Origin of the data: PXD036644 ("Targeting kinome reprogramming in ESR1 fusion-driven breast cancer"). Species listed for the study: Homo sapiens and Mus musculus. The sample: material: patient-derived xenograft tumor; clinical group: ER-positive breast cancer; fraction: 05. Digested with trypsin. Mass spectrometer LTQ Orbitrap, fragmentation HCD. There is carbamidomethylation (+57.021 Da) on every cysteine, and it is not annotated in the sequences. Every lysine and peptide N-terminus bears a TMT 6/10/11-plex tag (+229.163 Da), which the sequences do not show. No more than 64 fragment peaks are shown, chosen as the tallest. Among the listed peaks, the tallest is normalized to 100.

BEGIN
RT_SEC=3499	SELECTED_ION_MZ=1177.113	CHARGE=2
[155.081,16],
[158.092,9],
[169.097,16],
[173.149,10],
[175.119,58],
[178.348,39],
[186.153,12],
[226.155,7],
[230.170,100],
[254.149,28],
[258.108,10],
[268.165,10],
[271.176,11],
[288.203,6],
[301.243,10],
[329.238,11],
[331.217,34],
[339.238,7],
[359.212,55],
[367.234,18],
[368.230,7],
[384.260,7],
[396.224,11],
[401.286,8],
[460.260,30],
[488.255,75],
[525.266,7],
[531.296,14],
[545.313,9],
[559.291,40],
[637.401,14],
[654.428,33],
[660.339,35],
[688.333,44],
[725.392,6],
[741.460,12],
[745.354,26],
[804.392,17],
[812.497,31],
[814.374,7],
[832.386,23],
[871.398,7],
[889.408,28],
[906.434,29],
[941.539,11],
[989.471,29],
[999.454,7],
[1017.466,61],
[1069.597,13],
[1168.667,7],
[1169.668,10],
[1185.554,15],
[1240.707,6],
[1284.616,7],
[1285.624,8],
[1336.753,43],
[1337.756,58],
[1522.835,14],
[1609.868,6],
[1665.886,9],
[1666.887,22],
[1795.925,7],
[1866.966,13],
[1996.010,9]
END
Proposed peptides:
1. EEAEGSGQPAVQEASPGVLLR (99%)
Explained intensity: 83%; From protein: Kelch domain-containing protein 7A (KLHDC7A, Q5VTJ3); Neutral mass: 2352.211 Da; Residues the ladder does not order: P9-A10, P16-V18
What each peak is: 230.170 [cleaved tag] | 488.255 [b2] | 1017.466 [b8] | 175.119 [y1] | 1337.756 [y13 iso1] | 359.212 [b1] | 688.333 [b4] | 1336.753 [y13] | 559.291 [b3] | 660.339 [a4] | 331.217 [a1] | 654.428 [y6] | 812.497 [y8] | 460.260 [a2] | 989.471 [a8] | 254.149 [int(PGV)] | 889.408 [b7] | 745.354 [b5] | 832.386 [b6] | 367.234 [int(PGVL)] | 804.392 [a6] | 169.097 [int(PA)] | 155.081 [int(PG)] | 1185.554 [b10] | 637.401 [y6-NH3] | 531.296 [a3] | 1069.597 [y10] | 741.460 [y7] | 941.539 [y9] | 271.176 [y2-NH3] | 396.224 [int(QPAV)] | 258.108 [int(QE)] | 1169.668 [y11 iso1] | 268.165 [int(PAV)] | 158.092 [y1-NH3] | 1665.886 [y17] | 1285.624 [b11 iso1] | 401.286 [y3] | 525.266 [int(PAVQE)] | 384.260 [y3-NH3] | 999.454 [b8-H2O] | 1168.667 [y11] | 814.374 [b6-H2O] | 871.398 [b7-H2O] | 1284.616 [b11] | 288.203 [y2]